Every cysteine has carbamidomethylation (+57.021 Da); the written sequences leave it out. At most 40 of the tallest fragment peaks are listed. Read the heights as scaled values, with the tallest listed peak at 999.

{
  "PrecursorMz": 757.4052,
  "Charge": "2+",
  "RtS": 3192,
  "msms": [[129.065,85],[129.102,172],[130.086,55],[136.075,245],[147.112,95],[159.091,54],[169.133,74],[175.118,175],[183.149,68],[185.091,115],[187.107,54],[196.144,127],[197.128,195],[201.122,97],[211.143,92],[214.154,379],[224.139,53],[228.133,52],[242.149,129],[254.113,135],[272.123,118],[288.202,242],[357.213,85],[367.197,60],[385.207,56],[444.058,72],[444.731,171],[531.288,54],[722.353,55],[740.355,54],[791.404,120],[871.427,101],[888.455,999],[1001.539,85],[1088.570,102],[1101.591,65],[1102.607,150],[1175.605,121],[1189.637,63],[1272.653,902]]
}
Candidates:
- QIPSSLPPLFSGDR (0.99)
Modified residues: none | Precursor mass error: +1.5 ppm | Explained intensity: 66% | Bond coverage: 7 of 13 | Residues whose order the peaks leave open: Q1-I2, P8-D13
Identified fragments:
y1	175.118
y7	791.404
y8	888.455
y8++	444.731
y9	1001.539
y10	1088.570
y11	1175.605
y12	1272.653
b2	242.149
y8-NH3	871.427
b2-H2O	224.139
a2	214.154
internal-IP-CO	183.149
internal-PS	185.091
internal-SL	201.122
internal-IP	211.143
internal-PSS-H2O	254.113
internal-PSS	272.123
internal-IPSS	385.207

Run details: Proteolysis was carried out with trypsin. Instrument: Orbitrap Fusion Lumos.